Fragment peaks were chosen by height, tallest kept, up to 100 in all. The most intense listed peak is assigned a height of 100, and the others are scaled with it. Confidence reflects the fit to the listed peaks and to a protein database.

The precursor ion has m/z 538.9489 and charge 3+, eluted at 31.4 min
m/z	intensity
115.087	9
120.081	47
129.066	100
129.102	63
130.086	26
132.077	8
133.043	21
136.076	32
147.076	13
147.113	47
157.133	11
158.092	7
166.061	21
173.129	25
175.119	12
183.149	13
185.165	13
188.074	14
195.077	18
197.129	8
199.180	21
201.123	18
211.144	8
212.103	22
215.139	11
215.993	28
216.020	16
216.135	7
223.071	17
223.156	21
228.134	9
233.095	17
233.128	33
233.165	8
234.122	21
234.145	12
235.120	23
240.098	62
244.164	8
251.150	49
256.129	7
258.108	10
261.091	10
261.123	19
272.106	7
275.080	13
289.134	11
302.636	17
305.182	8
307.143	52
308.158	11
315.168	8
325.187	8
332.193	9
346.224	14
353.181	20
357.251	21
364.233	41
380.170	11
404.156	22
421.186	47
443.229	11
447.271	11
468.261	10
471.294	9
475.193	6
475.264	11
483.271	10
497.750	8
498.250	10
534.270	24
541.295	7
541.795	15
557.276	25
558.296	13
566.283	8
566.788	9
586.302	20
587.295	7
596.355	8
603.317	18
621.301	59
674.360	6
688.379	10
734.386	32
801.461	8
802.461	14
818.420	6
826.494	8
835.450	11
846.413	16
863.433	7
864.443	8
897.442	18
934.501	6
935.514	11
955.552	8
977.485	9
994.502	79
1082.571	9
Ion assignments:
147.113,y1 +K
307.143,y2 +C(+57.02)
421.186,y3 +N
534.270,y4 +L
621.301,y5 +S
734.386,y6 +L
897.442,y7 +Y
994.502,y8 +P
497.750,y8++
566.283,y9++ +H
258.108,b2 +EQ
129.102,y1-H2O
130.086,y1-NH3
289.134,y2-H2O
404.156,y3-NH3
977.485,y8-NH3
557.276,y9-H2O++
240.098,b2-H2O
353.181,b3-H2O
863.433,b7-H2O
315.168,internal SLN
364.233,internal LLH
475.193,internal SLNC(+57.02)
133.043,immonium C(cam)
136.076,immonium Y
498.250,y8++ M+1
566.788,y9++ M+1
864.443,b7-H2O M+1
Suggested sequence: EQLLHPYLSLNC(+57.02)K
Confidence: confident, 99%
Modifications: carbamidomethylation on C12 | Formula: C72H115N19O21S | Monoisotopic mass: 1613.8236 Da | Explained intensity: 41% | Neutral mass: 1613.825 Da | Stretches of unproven order: E1-Q2

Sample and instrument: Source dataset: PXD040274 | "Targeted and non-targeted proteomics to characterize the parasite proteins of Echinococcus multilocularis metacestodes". Taxon: Echinococcus multilocularis. The sample: material: metacestode vesicle tissue; method: nanoLC C18, Q Exactive, data-dependent label-free. The proteins underwent trypsin digestion. Fragmentation = HCD.